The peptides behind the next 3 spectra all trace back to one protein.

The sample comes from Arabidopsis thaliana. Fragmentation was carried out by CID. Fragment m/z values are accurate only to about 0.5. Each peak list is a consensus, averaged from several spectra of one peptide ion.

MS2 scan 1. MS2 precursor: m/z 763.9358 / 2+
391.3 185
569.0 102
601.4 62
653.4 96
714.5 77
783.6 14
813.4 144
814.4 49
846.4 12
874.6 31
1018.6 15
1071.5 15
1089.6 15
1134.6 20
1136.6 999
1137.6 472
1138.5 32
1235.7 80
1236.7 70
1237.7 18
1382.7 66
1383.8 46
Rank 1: [iTRAQ4plex]-FVPILC[Carbamidomethyl]GSAFK[iTRAQ4plex]
Probability: 99%
Competing matches: -
Matched peaks: 653.4 y5 | 813.4 y6 | 1136.6 y9 | 569.0 y9++ | 1235.7 y10 | 391.3 b2 | 601.4 b4 | 714.5 b5 | 874.6 b6 | 1018.6 b8 | 1089.6 b9 | 1236.7 b10 | 1071.5 b9-H2O | 814.4 y6 13C | 1137.6 y9 13C | 1237.7 b10 13C

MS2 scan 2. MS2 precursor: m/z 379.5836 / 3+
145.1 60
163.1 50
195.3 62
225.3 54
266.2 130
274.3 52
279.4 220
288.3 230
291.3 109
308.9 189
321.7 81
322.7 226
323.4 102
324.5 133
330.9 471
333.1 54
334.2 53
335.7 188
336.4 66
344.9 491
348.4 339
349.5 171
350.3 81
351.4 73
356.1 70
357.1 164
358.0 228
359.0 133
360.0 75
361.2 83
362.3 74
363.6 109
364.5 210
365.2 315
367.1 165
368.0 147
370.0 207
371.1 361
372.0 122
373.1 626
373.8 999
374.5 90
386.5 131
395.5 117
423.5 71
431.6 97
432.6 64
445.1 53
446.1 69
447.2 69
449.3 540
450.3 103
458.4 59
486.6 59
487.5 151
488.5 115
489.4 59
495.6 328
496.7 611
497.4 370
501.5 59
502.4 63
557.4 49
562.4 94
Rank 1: [iTRAQ4plex]-K[iTRAQ4plex]GTITGK[iTRAQ4plex]
Probability: 90%
Competing matches: -
Matched peaks: 291.3 y1 | 348.4 y2 | 449.3 y3 | 562.4 y4 | 288.3 b3++ | 344.9 b4++ | 395.5 b5++ | 557.4 b3-H2O | 373.8 parent-H2O+++ | 450.3 y3 13C

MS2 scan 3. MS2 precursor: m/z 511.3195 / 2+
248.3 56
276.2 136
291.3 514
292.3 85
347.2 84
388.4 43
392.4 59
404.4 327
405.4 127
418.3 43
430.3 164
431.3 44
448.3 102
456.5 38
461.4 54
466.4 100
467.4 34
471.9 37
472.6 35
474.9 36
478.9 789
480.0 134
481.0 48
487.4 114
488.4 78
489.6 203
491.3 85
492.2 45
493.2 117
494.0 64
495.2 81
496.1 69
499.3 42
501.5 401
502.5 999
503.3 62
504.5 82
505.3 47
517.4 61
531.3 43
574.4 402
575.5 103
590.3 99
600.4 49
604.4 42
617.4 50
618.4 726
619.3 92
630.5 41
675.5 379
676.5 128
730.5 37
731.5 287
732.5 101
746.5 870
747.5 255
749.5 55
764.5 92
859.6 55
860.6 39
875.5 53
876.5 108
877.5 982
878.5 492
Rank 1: [iTRAQ4plex]-MATGLIK[iTRAQ4plex]
Probability: 99%
Competing matches: -
Matched peaks: 291.3 y1 | 404.4 y2 | 517.4 y3 | 574.4 y4 | 675.5 y5 | 746.5 y6 | 276.2 b1 | 347.2 b2 | 448.3 b3 | 505.3 b4 | 618.4 b5 | 731.5 b6 | 430.3 b3-H2O | 487.4 b4-H2O | 600.4 b5-H2O | 248.3 a1 | 502.5 parent-H2O++ | 405.4 y2 13C | 575.5 y4 13C | 619.3 b5 13C | 676.5 y5 13C | 732.5 b6 13C | 747.5 y6 13C

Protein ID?
Elongation factor G, chloroplastic (CPEFG, Q9SI75).

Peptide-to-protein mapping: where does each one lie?
KGTITGK (333-339), FVPILCGSAFK (340-350), MATGLIK (510-516).

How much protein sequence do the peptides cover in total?
3%, that is 25 of 783 residues.